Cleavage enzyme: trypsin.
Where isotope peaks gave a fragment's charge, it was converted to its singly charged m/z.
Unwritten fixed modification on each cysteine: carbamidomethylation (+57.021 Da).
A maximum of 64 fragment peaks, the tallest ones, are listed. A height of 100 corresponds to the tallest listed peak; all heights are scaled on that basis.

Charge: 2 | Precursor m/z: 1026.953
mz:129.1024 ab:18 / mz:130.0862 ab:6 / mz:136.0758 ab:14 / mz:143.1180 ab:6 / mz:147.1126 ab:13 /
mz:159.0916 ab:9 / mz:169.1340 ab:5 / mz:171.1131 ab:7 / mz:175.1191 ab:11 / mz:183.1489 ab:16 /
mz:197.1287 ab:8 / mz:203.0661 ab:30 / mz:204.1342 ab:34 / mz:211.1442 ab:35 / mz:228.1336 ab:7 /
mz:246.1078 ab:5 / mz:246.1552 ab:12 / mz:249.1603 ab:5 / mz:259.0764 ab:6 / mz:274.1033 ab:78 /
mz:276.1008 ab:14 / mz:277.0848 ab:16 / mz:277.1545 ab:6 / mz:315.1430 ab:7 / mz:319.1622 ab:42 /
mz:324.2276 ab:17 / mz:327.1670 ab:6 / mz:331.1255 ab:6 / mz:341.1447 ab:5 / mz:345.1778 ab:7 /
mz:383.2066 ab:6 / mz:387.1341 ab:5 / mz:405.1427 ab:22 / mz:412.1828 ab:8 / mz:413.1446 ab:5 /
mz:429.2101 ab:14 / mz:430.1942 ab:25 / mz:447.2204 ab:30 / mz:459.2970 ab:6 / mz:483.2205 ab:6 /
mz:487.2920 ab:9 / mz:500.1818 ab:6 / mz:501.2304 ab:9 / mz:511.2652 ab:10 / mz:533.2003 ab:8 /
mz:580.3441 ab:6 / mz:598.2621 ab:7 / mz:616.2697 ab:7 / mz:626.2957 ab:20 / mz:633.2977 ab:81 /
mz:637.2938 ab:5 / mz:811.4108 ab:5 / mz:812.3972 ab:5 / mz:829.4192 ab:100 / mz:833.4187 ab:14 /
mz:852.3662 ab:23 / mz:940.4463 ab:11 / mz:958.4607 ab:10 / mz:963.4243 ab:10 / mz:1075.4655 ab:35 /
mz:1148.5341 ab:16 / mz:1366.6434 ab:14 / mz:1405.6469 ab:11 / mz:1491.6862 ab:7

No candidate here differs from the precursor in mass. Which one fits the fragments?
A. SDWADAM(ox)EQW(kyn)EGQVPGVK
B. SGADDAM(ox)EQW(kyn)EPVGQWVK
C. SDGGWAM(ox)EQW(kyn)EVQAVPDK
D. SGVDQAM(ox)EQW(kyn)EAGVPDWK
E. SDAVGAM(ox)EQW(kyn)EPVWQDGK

Candidate E: SDAVGAM(ox)EQW(kyn)EPVWQDGK.

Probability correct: 90%
Explained peaks:
147.1126 y1
204.1342 y2
319.1622 y3
447.2204 y4
633.2977 y5
829.4192 y7
958.4607 y8
1148.5341 y9
1405.6469 y11
203.0661 b2
274.1033 b3
430.1942 b5
501.2304 b6
129.1024 y1-H2O
130.0862 y1-NH3
429.2101 y4-H2O
616.2697 y5-NH3
811.4108 y7-H2O
812.3972 y7-NH3
940.4463 y8-H2O
412.1828 b5-H2O
483.2205 b6-H2O
246.1078 a3
143.1180 int AV-CO
169.1340 int PV-CO
171.1131 int AV
197.1287 int PV
228.1336 int AVG
259.0764 int M(ox)E-H2O
276.1008 int GAM(ox)
277.0848 int M(ox)E
315.1430 int WQ
383.2066 int PVW
387.1341 int M(ox)EQ-H2O
405.1427 int M(ox)EQ
511.2652 int PVWQ
626.2957 int PVWQD
159.0916 W immonium